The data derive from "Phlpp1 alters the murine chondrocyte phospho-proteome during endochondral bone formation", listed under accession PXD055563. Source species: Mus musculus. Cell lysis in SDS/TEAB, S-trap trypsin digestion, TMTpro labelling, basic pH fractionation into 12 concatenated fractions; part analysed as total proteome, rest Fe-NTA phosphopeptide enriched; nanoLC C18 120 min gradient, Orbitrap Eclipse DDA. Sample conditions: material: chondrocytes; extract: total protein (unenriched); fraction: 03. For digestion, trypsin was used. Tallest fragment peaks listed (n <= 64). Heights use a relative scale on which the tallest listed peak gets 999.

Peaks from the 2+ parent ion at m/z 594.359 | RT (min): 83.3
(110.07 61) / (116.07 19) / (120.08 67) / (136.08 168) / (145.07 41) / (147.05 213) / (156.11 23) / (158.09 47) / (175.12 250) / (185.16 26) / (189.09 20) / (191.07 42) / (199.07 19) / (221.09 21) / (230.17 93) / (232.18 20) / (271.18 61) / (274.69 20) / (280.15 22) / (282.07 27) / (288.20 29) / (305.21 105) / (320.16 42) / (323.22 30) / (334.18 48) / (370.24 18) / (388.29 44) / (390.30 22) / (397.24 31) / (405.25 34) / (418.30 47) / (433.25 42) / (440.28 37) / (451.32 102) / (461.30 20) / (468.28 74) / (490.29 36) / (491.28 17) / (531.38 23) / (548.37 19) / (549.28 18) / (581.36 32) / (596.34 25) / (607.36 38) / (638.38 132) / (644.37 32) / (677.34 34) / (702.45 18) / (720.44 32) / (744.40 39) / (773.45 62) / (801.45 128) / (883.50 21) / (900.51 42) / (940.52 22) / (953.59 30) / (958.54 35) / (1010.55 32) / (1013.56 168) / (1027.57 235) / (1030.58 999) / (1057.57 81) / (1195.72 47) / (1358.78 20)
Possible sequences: {"(tmtpro)-YIGYVIR": 0.99}
Molecular formula: C51[13C]7H91N11[15N]2O13
Intensity explained: 31%
From protein: Collagen alpha-3(VI) chain (Col6a3, E9PWQ3)
Residues: 2638-2644
Measured neutral mass: 1186.703 Da
Stretches of unproven order: none
Identified fragments: 175.12 -> y1 | 288.20 -> y2 | 607.36 -> y5 | 720.44 -> y6 | 468.28 -> b1 | 581.36 -> b2 | 638.38 -> b3 | 801.45 -> b4 | 900.51 -> b5 | 158.09 -> y1-NH3 | 271.18 -> y2-NH3 | 370.24 -> y3-NH3 | 440.28 -> a1 | 773.45 -> a4 | 320.16 -> int(GYV) | 334.18 -> int(IGY) | 433.25 -> int(IGYV) | 136.08 -> immonium Y | 305.21 -> cleaved tag